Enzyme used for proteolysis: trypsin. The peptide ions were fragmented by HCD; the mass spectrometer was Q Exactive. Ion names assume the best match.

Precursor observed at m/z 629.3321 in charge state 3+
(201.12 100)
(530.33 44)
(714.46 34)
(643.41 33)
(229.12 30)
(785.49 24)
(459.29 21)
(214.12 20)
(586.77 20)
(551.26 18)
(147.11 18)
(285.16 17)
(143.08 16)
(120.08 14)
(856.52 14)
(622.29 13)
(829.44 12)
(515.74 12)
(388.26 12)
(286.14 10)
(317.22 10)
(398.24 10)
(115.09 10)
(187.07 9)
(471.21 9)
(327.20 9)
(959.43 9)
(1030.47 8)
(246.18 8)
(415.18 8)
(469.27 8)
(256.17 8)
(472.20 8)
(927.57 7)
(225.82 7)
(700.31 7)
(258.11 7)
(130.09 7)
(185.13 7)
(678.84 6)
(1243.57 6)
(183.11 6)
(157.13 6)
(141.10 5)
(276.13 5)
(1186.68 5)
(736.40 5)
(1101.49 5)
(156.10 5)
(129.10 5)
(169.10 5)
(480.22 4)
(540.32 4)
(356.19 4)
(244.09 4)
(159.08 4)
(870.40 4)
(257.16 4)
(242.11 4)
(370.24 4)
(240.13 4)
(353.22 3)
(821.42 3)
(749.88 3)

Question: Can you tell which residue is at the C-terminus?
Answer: K = lysine.

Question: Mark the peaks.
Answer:
* 147.11 = y_1
* 246.18 = y_2
* 317.22 = y_3
* 388.26 = y_4
* 459.29 = y_5
* 530.33 = y_6
* 643.41 = y_7
* 714.46 = y_8
* 785.49 = y_9
* 856.52 = y_10
* 927.57 = y_11
* 1186.68 = y_14
* 736.40 = y_17++
* 829.44 = y_19++
* 229.12 = b_2
* 286.14 = b_3
* 415.18 = b_4
* 472.20 = b_5
* 700.31 = b_7
* 959.43 = b_10
* 1030.47 = b_11
* 1243.57 = b_14
* 129.10 = y_1-H2O
* 130.09 = y_1-NH3
* 370.24 = y_4-H2O
* 201.12 = a_2
* 115.09 = internal AA-CO
* 143.08 = internal AA
* 157.13 = internal AL-CO
* 159.08 = internal GE-CO
* 185.13 = internal AL
* 187.07 = internal GE
* 214.12 = internal AAA
* 244.09 = internal GEG
* 256.17 = internal AAL
* 285.16 = internal AAAA
* 327.20 = internal AAAL

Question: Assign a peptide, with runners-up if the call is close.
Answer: DIGEGN(deam)LSTAAAAALAAAAVK (confidence 95%)

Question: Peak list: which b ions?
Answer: b2, b3, b4, b5, b7, b10, b11 and b14.

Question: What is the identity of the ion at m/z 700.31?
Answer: m/z 700.31 is assigned as b_7, that is, the first 7 residues (DIGEGNL), charge 1+.

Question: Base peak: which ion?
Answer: m/z 201.12 corresponds to a_2, i.e. the first 2 residues (DI), charge 1+, minus CO.